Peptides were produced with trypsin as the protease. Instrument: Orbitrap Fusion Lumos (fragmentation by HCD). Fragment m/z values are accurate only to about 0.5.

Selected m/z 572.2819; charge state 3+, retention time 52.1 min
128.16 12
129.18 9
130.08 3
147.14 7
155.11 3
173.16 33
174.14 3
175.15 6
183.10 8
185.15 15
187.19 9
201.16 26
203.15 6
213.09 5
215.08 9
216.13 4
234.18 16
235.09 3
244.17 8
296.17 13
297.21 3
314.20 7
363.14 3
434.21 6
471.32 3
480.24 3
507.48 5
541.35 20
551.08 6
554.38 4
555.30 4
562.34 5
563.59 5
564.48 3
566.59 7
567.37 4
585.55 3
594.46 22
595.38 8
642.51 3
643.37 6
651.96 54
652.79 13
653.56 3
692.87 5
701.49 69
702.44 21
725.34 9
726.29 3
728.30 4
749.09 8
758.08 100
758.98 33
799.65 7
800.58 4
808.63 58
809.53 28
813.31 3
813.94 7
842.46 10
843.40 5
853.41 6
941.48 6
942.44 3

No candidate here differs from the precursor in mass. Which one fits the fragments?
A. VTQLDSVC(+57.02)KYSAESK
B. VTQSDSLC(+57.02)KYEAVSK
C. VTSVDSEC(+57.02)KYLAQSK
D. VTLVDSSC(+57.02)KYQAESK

D, VTLVDSSC(+57.02)KYQAESK.

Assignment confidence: 0.99
Explained peaks: 147.14 (y1); 234.18 (y2); 434.21 (y4); 562.34 (y5); 725.34 (y6); 853.41 (y7); 507.48 (y8(2+)); 594.46 (y10(2+)); 651.96 (y11(2+)); 701.49 (y12(2+)); 758.08 (y13(2+)); 808.63 (y14(2+)); 201.16 (b2); 314.20 (b3); 749.09 (y13-18(2+)); 183.10 (b2-18); 296.17 (b3-18); 173.16 (a2); 726.29 (y6 isotope)